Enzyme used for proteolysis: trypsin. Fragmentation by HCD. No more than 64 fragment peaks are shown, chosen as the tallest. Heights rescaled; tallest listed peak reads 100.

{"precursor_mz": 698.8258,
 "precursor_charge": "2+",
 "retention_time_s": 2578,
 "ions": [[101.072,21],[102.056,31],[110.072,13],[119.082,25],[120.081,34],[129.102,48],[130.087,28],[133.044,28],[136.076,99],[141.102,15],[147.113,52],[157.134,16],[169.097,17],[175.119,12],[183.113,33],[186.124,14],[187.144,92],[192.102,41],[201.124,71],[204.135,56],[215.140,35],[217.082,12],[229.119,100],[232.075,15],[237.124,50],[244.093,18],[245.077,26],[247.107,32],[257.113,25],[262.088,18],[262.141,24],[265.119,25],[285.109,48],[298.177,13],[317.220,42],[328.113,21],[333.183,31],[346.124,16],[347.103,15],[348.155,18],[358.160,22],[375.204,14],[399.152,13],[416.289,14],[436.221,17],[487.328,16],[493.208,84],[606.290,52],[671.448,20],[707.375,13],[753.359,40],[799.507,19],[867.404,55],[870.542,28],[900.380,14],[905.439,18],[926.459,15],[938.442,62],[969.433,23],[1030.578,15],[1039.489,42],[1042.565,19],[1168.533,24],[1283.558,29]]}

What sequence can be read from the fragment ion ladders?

The precursor is at m/z 698.8258, its charge is 2+, and its neutral mass is 1395.637 Da.

y ions in order from the C-terminus, measured from water plus a proton (19.018):
y1 147.113: +128.095 = K
y2 262.141: +115.028 = D
y4 493.208: +231.067 = a gap that fits A + C(+57.02) (order open)
y5 606.290: +113.082 = L/I
y6 753.359: +147.069 = F
y7 867.404: +114.045 = N
y8 938.442: +71.038 = A
y9 1039.489: +101.047 = T
y10 1168.533: +129.044 = E
y11 1283.558: +115.025 = D
Delta (MH+ - last y): 113.09 = L/I

b ladder as read from the N-terminus, with a proton (1.007) as the base:
b2 229.119: +228.112 = a gap that fits D + L/I, or E + V, or M + P (order open)
b3 358.160: +129.041 = E

What the steps support is LDETANFL[231.067 Da]DK; they leave the rest open. Leu and Ile weigh the same, so both are written L.

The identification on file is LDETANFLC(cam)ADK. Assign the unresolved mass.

231.067 = C(cam)A (calculated 231.068)
Whole peptide: calculated 1395.634 Da, measured 1395.637.

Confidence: confident, 99%
Fragment ions:
  147.113 y1
  262.141 y2
  493.208 y4
  606.290 y5
  753.359 y6
  867.404 y7
  938.442 y8
  1039.489 y9
  1168.533 y10
  1283.558 y11
  229.119 b2
  358.160 b3
  129.102 y1-H2O
  130.087 y1-NH3
  201.124 a2
  328.113 internal DET-H2O
  346.124 internal DET
  347.103 internal C(cam)AD
  375.204 internal NFL
  102.056 immonium E
  120.081 immonium F
  133.044 immonium C(cam)
Further peaks fit a co-eluting peptide: YTTC(cam)AQALAVIGK/2 at m/z 698.37, with y2 204.135, b2 265.119, y3 317.220, y4 416.289, y5 487.328, y7 671.448, y8 799.507, y9 870.542, y10 1030.578